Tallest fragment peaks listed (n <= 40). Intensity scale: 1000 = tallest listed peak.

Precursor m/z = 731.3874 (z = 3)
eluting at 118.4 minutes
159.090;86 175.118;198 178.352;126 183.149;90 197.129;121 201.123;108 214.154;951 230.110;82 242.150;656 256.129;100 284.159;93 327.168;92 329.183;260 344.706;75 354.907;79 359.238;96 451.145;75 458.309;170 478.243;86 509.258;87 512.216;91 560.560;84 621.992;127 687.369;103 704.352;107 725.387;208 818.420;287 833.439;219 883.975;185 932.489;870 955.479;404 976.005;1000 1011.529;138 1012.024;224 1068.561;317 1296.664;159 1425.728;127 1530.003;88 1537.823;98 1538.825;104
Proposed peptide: [Carbamidomethyl]-LASPTGALQDILHMNDVLAR
ID confidence: 70%
Precursor neutral mass: 2191.140 Da
Ion assignments:
159.090;86[?] 175.118;198[y1] 178.352;126[?] 183.149;90[?] 197.129;121[?] 201.123;108[?] 214.154;951[a2] 230.110;82[?] 242.150;656[b2] 256.129;100[int ASP] 284.159;93[?] 327.168;92[int PTGA] 329.183;260[b3] 344.706;75[?] 354.907;79[?] 359.238;96[y3] 451.145;75[?] 458.309;170[y4] 478.243;86[y8++] 509.258;87[?] 512.216;91[?] 560.560;84[?] 621.992;127[y17+++] 687.369;103[y6] 704.352;107[y12-NH3++] 725.387;208[precursor-H2O+++] 818.420;287[y7] 833.439;219[y15++] 883.975;185[y16++] 932.489;870[y17++] 955.479;404[y8] 976.005;1000[y18++] 1011.529;138[?] 1012.024;224[?] 1068.561;317[y9] 1296.664;159[y11] 1425.728;127[?] 1530.003;88[?] 1537.823;98[y13] 1538.825;104[y13 iso1]

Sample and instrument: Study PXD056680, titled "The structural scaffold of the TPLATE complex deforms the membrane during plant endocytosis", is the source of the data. Taxonomy: Arabidopsis thaliana. The sample was digested using trypsin.